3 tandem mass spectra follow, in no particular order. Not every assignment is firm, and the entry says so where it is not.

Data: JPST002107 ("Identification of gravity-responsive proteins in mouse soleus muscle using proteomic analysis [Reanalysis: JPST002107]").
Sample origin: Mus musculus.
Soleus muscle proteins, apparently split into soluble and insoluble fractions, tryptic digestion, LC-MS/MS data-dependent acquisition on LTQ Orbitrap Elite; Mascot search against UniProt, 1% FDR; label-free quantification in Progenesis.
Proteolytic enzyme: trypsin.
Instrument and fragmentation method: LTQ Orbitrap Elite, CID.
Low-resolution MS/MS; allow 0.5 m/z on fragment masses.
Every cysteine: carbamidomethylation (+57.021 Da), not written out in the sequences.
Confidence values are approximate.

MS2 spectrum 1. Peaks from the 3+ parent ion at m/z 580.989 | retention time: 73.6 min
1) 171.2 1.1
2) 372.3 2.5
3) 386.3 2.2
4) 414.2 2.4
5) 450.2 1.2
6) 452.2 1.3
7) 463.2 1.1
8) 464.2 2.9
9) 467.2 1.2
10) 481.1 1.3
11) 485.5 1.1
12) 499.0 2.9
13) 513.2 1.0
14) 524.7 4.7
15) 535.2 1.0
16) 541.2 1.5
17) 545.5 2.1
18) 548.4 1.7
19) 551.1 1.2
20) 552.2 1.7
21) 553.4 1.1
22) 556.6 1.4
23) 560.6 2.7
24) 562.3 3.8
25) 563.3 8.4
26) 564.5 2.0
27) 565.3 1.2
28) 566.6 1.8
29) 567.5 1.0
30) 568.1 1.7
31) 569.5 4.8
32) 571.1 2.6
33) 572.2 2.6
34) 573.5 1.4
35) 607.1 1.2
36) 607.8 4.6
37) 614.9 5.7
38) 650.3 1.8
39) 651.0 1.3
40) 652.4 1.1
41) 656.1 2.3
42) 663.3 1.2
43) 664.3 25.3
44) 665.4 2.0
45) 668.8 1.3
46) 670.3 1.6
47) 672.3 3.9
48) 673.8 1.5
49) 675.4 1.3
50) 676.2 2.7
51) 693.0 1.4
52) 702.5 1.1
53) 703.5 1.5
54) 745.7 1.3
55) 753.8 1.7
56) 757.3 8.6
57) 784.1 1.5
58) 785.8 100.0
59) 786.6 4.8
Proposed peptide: GIGWVPIDSLEVEKAK, 90%
PTMs: none
Matched intensity: 56%
Neutral mass: 1739.945 Da
Fragment ions:
414.2 b4
614.9 y11++
664.3 y12++
757.3 y13++
785.8 y14++

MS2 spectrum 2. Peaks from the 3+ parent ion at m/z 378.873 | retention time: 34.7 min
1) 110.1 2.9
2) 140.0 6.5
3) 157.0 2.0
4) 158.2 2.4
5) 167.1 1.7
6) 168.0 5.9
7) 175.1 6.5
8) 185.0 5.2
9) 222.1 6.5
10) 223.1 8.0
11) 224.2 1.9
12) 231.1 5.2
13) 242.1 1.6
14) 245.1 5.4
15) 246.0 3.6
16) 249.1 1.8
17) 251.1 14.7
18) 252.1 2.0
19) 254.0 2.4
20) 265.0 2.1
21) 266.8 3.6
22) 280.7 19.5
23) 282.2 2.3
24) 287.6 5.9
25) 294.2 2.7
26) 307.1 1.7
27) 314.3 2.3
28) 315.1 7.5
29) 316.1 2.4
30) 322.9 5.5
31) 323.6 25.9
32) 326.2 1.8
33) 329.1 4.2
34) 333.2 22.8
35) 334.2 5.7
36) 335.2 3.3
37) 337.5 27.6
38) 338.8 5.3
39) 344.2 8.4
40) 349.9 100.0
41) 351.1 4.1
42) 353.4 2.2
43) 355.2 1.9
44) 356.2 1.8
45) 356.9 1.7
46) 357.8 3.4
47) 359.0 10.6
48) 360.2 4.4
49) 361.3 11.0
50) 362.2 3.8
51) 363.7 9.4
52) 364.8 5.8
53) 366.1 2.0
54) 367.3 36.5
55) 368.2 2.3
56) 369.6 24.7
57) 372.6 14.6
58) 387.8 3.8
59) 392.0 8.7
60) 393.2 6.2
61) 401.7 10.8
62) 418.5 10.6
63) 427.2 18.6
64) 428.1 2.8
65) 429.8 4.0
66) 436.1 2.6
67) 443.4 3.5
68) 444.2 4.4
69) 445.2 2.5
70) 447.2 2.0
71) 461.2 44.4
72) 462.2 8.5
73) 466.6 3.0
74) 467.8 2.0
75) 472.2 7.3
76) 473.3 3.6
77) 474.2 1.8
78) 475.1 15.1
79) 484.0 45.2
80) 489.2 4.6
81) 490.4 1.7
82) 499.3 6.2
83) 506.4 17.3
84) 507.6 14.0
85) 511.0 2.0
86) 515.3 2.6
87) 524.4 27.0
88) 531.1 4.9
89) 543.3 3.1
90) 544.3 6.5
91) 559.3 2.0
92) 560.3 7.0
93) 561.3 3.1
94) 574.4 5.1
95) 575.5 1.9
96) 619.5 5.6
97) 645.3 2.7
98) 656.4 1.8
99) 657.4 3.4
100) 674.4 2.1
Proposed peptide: MVTEGRKGTR, 60%
Neutral mass: 1133.597 Da
Fragment ions:
175.1 y1
333.2 y3
337.5 b6++ or y6++
401.7 b7++
461.2 y4 or b4

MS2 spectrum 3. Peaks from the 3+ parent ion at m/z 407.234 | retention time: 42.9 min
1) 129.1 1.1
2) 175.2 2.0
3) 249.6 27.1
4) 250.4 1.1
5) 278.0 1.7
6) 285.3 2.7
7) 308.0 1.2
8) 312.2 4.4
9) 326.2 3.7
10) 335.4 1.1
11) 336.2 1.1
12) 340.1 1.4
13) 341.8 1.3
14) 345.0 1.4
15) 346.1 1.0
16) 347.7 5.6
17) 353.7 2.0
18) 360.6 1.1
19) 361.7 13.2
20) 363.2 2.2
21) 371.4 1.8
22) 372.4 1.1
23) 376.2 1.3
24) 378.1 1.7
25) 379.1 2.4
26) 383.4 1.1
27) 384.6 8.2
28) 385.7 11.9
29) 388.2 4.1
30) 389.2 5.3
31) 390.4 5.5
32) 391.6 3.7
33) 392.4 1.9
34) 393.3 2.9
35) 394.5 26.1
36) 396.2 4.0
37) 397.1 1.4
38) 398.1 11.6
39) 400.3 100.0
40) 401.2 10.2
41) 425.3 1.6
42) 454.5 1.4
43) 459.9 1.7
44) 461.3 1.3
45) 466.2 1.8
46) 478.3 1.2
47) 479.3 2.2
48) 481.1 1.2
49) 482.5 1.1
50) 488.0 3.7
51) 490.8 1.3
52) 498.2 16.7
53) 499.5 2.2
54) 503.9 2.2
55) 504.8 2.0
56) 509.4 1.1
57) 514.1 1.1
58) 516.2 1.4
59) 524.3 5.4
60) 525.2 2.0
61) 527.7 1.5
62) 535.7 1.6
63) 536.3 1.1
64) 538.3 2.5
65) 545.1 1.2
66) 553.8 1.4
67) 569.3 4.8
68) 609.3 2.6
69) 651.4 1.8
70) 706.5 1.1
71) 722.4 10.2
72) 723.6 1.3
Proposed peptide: AAVQKAIPMYK, 95%
PTMs: none
Matched intensity: 24%
Neutral mass: 1218.680 Da
Fragment ions:
249.6 b5++
285.3 b6++
326.2 y5++
361.7 y6++
390.4 b8++
498.2 b5
538.3 y4
569.3 b6
722.4 y6
723.6 y6 isotope